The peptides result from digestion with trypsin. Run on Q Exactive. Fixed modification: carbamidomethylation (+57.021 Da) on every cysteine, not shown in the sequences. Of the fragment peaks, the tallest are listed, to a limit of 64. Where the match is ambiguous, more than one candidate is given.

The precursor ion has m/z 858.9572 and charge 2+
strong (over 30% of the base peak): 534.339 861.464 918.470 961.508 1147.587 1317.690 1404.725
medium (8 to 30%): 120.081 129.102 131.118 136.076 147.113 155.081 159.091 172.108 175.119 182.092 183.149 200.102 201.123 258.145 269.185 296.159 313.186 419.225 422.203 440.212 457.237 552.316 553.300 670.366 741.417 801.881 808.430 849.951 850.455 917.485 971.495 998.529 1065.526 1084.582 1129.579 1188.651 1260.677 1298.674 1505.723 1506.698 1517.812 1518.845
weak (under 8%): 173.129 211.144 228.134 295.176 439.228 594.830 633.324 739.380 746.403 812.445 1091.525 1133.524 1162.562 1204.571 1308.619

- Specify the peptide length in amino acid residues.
  Peptide length = 15 residues.

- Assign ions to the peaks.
  120.081 -> imm. F; 159.091 -> imm. W; 172.108 -> a2; 173.129 -> LS-CO internal; 175.119 -> y1; 182.092 -> b2-H2O; 200.102 -> b2; 201.123 -> LS internal; 258.145 -> LSG internal; 295.176 -> b3-H2O; 296.159 -> b3-NH3; 313.186 -> b3; 439.228 -> b5-H2O; 440.212 -> b5-NH3; 457.237 -> b5; 534.339 -> y4; 552.316 -> b6-H2O; 553.300 -> b6-NH3; 739.380 -> b7-NH3; 849.951 -> prec-H2O++; 850.455 -> prec-H2O++ iso1; 961.508 -> y8; 1129.579 -> y9-H2O; 1147.587 -> y9; 1260.677 -> y10; 1317.690 -> y11; 1404.725 -> y12; 1517.812 -> y13

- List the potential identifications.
  QALSGLWTPNDFLVR (99%)